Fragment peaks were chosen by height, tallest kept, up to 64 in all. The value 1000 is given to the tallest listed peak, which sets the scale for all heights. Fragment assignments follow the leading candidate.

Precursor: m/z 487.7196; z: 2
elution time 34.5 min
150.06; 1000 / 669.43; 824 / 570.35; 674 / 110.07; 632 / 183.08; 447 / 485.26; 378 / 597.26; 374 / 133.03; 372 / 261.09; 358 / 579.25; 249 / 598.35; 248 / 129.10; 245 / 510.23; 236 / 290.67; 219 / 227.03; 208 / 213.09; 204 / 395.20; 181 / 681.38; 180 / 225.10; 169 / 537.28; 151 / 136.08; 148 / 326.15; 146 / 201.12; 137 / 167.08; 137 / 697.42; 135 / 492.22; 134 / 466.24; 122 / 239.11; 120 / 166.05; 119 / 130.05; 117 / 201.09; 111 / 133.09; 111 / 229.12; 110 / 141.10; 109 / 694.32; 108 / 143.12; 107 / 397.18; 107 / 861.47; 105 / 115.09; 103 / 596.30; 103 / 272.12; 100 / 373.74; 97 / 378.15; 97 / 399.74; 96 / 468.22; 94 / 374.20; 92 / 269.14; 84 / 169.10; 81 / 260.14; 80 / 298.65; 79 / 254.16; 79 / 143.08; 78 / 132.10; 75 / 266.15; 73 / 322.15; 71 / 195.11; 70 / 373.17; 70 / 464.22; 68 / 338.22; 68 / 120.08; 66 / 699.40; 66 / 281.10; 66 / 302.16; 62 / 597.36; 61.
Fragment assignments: y1 at 150.06, y2-H2O at 261.09, a2 at 141.10, b2 at 169.10, b3 at 266.15
Top candidate: APPM(ox)PSVEM
Assignment confidence: confident, 98%
Also possible: none
Monoisotopic mass: 973.4249 Da
Precursor mass error: -0.2 ppm
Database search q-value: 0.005
Organism: Homo sapiens
Precursor neutral mass: 973.425 Da
Order not fixed by the main ion series: A1-P2, M4-E8

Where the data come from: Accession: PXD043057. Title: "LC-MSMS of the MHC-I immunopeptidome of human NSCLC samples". The sample was sourced from Homo sapiens. The peptides went into the measurement without being digested by a protease. Instrument for these spectra: orbitrap.